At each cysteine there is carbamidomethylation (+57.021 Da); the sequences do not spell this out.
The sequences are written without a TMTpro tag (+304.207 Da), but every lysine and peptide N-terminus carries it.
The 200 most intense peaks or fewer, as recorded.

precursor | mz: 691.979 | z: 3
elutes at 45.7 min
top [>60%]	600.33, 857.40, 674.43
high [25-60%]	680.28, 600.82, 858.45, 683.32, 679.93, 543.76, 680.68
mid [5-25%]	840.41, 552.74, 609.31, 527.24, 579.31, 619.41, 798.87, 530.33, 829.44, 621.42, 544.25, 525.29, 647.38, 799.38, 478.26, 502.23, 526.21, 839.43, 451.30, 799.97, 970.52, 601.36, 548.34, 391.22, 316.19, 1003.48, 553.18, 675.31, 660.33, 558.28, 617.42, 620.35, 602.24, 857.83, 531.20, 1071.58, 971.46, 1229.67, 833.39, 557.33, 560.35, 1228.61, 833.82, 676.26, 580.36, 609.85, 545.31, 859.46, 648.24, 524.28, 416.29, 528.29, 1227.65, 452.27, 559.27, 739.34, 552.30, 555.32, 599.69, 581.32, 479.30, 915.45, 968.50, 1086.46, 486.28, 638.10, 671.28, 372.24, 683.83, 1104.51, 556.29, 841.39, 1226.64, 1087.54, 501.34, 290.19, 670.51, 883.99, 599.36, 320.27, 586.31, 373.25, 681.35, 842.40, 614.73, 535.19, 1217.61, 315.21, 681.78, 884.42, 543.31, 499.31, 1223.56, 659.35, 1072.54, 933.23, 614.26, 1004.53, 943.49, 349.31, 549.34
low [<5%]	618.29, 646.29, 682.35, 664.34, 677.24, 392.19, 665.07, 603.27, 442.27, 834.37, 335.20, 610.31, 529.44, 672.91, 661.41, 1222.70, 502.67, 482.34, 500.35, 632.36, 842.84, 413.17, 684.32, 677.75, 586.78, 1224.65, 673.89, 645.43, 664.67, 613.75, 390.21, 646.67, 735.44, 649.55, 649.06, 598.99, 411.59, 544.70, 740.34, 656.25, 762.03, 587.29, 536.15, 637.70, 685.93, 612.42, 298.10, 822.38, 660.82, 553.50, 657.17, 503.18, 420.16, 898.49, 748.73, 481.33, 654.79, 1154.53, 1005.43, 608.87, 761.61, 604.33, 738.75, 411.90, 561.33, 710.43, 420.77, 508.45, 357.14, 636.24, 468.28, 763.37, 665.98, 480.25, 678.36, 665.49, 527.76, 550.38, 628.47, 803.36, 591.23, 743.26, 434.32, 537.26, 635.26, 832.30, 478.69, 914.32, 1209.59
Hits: {"EDM[Oxidation]SGYTIYDTSTDR": "very high, 99%"}
Modifications: oxidation on M3
Formula: C80[13C]7H133N19[15N]2O35S
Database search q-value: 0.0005
Protein match: Interferon-stimulated gene 20 kDa protein (ISG20, Q96AZ6)
Measured neutral mass: 2072.915 Da
Stretches of unproven order: D2-G5, Y9-D10, T13-R15
Peak identities: 391.22 y3, 478.26 y4, 579.31 y5, 857.40 y7, 970.52 y8, 1071.58 y9, 434.32 b1, 840.41 b5, 1003.48 b6, 1104.51 b7, 552.74 b7(2+), 798.87 b11(2+), 600.33 b8-H2O(2+), 392.19 y3 isotope, 580.36 y5 isotope, 841.39 b5 isotope, 971.46 y8 isotope, 1004.53 b6 isotope, 1072.54 y9 isotope

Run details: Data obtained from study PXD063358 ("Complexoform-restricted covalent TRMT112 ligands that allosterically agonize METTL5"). Source species: Homo sapiens. The sample: strain: Ramos; material: cells; extract: streptavidin enrichment of probe-labelled proteins (protein-directed ABPP); method: TMT multiplex, MS3, Orbitrap; multiplexed conditions: DMSO or competitors FWG-1A, FWG-1B, FWG-2A, FWG-2B (50 µM, 3 h) followed by alkyne probes FWG-3A, FWG-3B, FWG-4A, FWG-4B (10 µM, 1 h); fraction: 03. Cleaved with trypsin. Fragmentation used: CID. Fragments were measured at unit resolution, so match them within 0.5 m/z.